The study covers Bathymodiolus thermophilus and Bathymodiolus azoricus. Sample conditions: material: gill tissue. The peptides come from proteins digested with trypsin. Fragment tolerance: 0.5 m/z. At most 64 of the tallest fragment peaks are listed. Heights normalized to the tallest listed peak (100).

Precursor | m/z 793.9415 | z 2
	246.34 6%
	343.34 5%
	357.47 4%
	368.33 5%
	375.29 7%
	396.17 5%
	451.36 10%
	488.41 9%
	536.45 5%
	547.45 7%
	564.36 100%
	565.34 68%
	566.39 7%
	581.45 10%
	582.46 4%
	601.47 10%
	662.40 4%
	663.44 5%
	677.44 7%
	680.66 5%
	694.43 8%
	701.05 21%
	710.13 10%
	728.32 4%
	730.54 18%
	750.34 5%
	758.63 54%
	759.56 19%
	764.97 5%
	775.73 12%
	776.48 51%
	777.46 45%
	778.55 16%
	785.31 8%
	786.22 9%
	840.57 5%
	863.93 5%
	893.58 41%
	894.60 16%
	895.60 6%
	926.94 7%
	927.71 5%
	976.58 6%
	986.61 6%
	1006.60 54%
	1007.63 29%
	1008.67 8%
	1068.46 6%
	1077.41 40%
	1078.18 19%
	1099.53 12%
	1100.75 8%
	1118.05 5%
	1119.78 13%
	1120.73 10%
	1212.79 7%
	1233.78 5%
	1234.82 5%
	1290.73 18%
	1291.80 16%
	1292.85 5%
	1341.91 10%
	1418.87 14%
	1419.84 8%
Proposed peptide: APQGNILYEILEVK
Probability correct: 99%
Could also be: none
Theoretical neutral mass: 1585.8716 Da | Precursor neutral mass: 1585.868 Da | Order not fixed by the main ion series: V13-K14
Matched peaks: {"b6-17": 564.36, "y13(2+)": 758.63, "y8": 1006.60, "y7": 893.58, "y8+i": 1007.63, "y12-18(2+)": 701.05, "y6": 730.54, "y11": 1290.73, "y11+i": 1291.80, "y7+i": 894.60, "y12": 1418.87, "y9": 1119.78, "b10": 1099.53, "b5-17": 451.36, "b6": 581.45, "y9+i": 1120.73, "b12": 1341.91, "y12(2+)": 710.13, "y5": 601.47, "y4": 488.41, "y12+i": 1419.84, "b7": 694.43, "y3": 375.29, "b7-17": 677.44, "b11": 1212.79, "y2": 246.34, "b9": 986.61, "y10": 1233.78, "b8-17": 840.57, "y10+i": 1234.82, "b6+i": 582.46}